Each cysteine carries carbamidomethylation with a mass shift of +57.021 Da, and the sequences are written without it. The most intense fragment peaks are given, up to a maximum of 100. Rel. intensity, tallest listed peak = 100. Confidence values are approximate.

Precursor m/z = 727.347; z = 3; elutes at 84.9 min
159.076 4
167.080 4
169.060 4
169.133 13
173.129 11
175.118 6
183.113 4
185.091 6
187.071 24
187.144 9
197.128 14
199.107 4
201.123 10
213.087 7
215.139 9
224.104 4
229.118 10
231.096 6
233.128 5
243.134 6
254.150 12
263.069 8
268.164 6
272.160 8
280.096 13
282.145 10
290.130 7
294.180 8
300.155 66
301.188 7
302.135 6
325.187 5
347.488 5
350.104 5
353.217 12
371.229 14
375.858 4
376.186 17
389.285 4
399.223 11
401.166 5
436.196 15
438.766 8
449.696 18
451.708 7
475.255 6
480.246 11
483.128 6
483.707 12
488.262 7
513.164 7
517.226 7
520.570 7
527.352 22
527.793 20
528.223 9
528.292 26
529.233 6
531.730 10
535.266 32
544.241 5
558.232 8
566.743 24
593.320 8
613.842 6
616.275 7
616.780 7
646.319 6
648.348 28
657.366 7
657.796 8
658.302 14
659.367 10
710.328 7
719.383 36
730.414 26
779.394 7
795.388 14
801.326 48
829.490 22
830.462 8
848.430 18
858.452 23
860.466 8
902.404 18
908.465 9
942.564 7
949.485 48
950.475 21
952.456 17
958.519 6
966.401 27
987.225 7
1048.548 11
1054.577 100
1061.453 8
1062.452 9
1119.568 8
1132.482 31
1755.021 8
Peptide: RPSANCDPYAVTEAIVRTC
ID confidence: very strong
Alternatives: -
Modifications: only the fixed ones
Calculated monoisotopic mass: 2179.0150 Da
Intensity explained: 32%
Bonds covered: 11 of 18
Observed mass: 2179.019 Da
Termini: one end was not made by the enzyme
Identified fragments:
- y2, 280.096
- y3, 436.196
- y4, 535.266
- y5, 648.348
- y6, 719.383
- y7, 848.430
- y8, 949.485
- y9, 1048.548
- y10, 1119.568
- b7, 801.326
- b7++, 401.166
- b8++, 449.696
- b9, 1061.453
- b10, 1132.482
- b10++, 566.743
- b11++, 616.275
- b10-NH3++, 558.232
- b12-H2O++, 657.796
- b12-NH3++, 658.302
- int AVT-H2O, 254.150
- int AVT, 272.160
- int TEA, 302.135
- b11++ 13C, 616.780
- b9 13C, 1062.452

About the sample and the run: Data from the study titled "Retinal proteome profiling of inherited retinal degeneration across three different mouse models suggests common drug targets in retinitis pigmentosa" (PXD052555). Sample source (organism): Mus musculus. Sample conditions: material: retina; genotype: wild type; health: healthy; time: postnatal day 38; setting: dark rearing to postnatal day 28, then cyclic light rearing for 9 days; sex: female. Proteins were cut into peptides with trypsin. Recorded with HCD fragmentation (instrument: Q Exactive).